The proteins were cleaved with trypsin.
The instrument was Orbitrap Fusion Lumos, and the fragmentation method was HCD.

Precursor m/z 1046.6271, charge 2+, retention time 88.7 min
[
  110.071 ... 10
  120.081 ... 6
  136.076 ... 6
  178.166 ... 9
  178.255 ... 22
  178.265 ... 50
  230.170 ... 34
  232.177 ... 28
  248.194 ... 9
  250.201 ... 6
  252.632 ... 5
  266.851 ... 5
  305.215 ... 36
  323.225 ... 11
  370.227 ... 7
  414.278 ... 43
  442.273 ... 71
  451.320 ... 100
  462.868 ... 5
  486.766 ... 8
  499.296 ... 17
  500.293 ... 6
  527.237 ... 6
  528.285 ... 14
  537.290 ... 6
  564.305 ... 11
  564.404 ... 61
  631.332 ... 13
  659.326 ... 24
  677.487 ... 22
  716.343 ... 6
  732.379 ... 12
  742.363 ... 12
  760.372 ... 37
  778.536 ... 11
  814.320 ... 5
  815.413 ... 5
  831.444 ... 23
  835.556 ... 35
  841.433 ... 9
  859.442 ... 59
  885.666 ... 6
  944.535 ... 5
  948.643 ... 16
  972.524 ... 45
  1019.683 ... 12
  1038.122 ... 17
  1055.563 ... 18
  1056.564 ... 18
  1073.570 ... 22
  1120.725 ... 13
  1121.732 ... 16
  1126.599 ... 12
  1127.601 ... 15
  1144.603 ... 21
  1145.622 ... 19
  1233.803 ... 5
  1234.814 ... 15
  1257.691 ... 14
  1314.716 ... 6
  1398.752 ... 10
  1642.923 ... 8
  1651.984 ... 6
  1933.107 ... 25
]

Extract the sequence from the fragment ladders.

The precursor at m/z 1046.6271 with charge 2+ has a neutral mass of 2091.240 Da.

y fragments, read from the C-terminus, starting with one water and one proton (19.018):
y1 451.320: +432.302 = K(+304.21)
y2 564.404: +113.084 = L/I
y3 677.487: +113.083 = L/I
y4 778.536: +101.049 = T
y5 835.556: +57.020 = G
y6 948.643: +113.087 = L/I
y7 1019.683: +71.040 = A
y8 1120.725: +101.042 = T
y9 1233.803: +113.078 = L/I
Step from the last y ion to MH+: 858.44 = residues left unassigned

b fragments, read from the N-terminus, starting with one proton (1.007):
b1 442.273: +441.266 = H with the terminal +304.21
b2 499.296: +57.023 = G
b3 659.326: +160.030 = C(+57.02)
b4 760.372: +101.046 = T
b5 859.442: +99.070 = V
b6 972.524: +113.082 = L/I
b7 1073.570: +101.046 = T
b8 1144.603: +71.033 = A
b9 1257.691: +113.088 = L/I
b10 1314.716: +57.025 = G

The matching peptide is [TMTpro]-HGC[Carbamidomethyl]TVLTALGTILK[TMTpro]; 2091.237 Da is its calculated mass. Note that the steps do not separate L from I.

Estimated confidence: 0.99
Marked peaks:
y1: 451.32
y2: 564.40
y3: 677.49
y4: 778.54
y5: 835.56
y6: 948.64
y7: 1019.68
y8: 1120.73
y9: 1233.80
b1: 442.27
b2: 499.30
b3: 659.33
b4: 760.37
b5: 859.44
b6: 972.52
b7: 1073.57
b7(2+): 537.29
b8: 1144.60
b9: 1257.69
b10: 1314.72
b4-H2O: 742.36
b5-H2O: 841.43
b7-H2O: 1055.56
b7-H2O(2+): 528.29
b8-H2O: 1126.60
a1: 414.28
a3: 631.33
a4: 732.38
a5: 831.44
a6: 944.54
Imm-H: 110.07
cleaved tag: 305.22
b7-H2O iso1: 1056.56
y8 iso1: 1121.73
b8-H2O iso1: 1127.60